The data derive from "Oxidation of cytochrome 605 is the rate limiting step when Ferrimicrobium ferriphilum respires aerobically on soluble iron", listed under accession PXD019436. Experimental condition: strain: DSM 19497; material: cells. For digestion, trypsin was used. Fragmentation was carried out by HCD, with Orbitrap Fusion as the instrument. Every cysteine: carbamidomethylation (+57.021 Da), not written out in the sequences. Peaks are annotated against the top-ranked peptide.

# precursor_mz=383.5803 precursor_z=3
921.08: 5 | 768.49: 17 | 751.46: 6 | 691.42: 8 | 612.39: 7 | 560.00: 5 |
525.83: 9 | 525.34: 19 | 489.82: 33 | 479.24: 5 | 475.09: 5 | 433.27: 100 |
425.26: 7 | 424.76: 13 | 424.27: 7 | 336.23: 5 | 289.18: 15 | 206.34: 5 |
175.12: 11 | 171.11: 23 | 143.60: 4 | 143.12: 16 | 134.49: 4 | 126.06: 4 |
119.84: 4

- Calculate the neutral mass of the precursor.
  1147.719 Da = 3 × (m/z − 1.00728).

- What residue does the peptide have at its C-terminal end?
  Arginine, i.e. R.

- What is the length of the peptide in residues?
  Peptide length = 11 residues.

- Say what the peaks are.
  175.12 (y1) | 768.49 (y7) | 433.27 (y8^2+) | 289.18 (y8^3+) | 489.82 (y9^2+) | 525.34 (y10^2+) | 171.11 (b2) | 751.46 (y7-NH3) | 424.76 (y8-NH3^2+) | 143.12 (a2)

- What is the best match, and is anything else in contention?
  VALPPGLGLRR
P(correct): 99%